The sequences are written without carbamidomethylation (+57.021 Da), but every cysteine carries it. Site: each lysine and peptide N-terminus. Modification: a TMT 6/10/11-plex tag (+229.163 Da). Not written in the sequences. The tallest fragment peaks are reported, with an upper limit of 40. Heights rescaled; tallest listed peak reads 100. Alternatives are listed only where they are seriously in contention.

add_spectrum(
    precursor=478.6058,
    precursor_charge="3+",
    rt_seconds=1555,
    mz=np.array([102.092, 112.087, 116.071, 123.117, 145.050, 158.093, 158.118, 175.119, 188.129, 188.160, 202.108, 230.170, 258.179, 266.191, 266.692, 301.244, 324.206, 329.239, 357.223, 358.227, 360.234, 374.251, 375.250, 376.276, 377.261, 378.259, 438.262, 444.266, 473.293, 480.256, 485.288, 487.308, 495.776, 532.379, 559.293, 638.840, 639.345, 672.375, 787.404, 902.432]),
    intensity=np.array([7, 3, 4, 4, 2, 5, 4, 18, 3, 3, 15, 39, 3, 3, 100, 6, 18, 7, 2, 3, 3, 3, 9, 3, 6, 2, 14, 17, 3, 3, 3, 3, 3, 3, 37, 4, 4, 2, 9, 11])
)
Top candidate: VDDIDDKR (prob. 99%)
Mods: only the fixed ones | Formula: C55[13C]8H106N14[15N]2O21 | Cleavages seen: 7 of 7 | Protein match: Unconventional myosin-Ie (Myo1e, E9Q634) | Protein positions: 246-253 | Taxon: Mus musculus | Observed mass: 1432.796 Da
Peak assignments:
- 112.087: imm. R-NH3
- 158.093: y1-NH3
- 175.119: y1
- 230.170: cleaved tag
- 258.179: y2-NH3^2
- 266.692: y2^2
- 301.244: a1
- 324.206: y3^2
- 329.239: b1
- 438.262: y5^2
- 444.266: b2
- 473.293: internal DK
- 495.776: y6^2
- 532.379: y2
- 559.293: b3
- 672.375: b4
- 787.404: b5
- 902.432: b6

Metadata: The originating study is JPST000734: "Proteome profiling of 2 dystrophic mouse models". The analysed material came from Mus musculus. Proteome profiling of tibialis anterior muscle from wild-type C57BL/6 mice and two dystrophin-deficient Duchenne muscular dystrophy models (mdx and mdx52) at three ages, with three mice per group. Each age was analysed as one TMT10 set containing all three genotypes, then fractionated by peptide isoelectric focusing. Sample conditions: strain: C57BL/6 background; material: tibialis anterior muscle; health: mixed: healthy and Duchenne muscular dystrophy models; multiplexed genotypes: wild type, mdx, mdx52 (3 mice each); fraction: IEF fraction 25. Protease used: trypsin. The spectra come from Q Exactive, and fragmentation was by HCD.